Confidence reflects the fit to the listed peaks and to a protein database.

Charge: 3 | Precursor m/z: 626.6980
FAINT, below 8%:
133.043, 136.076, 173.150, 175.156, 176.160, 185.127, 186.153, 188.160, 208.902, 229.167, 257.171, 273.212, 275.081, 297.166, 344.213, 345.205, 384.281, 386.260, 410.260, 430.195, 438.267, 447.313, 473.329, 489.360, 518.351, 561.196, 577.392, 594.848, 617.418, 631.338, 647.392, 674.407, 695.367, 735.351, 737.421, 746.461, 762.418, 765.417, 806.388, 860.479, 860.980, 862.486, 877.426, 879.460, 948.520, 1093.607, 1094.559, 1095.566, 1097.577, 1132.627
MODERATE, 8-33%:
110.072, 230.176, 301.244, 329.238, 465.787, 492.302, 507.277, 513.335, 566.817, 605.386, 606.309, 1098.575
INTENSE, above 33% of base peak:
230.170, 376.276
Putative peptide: (tmt)-VK(tmt)EDSDEQIK(tmt)
Confidence in the match: 99%
Modifications: a TMT 6/10/11-plex tag on the N-terminus, a TMT 6/10/11-plex tag on K2 and a TMT 6/10/11-plex tag on K10
Precursor error: +0.4 ppm
Share of listed intensity explained: 43%
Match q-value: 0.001
Protein match: Uveal autoantigen with coiled-coil domains and ankyrin repeats (UACA, Q9BZF9)
Location: 484-493
Taxon: Homo sapiens
Precursor neutral mass: 1877.072 Da
Residues the ladder does not order: K2-D4, S5-D6
Annotated peaks: [(376.276, "y1"), (489.360, "y2"), (617.418, "y3"), (746.461, "y4"), (948.520, "y6"), (329.238, "b1"), (465.787, "b4^2"), (1132.627, "b6"), (566.817, "b6^2"), (631.338, "b7^2"), (695.367, "b8^2"), (301.244, "a1"), (230.170, "intact tag")]
Likely co-fragmented peptide: (tmt)-NFDEAAK(tmt) (2+, m/z 626.85): y2 447.313, y3 518.351, b3 606.309, y4 647.392, b4 735.351, y5 762.418, b5 806.388, b6 877.426

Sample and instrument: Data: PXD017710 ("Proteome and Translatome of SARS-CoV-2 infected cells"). The sample was prepared from Homo sapiens. Cleaved with trypsin. How were the spectra acquired? On Q Exactive HF, using HCD.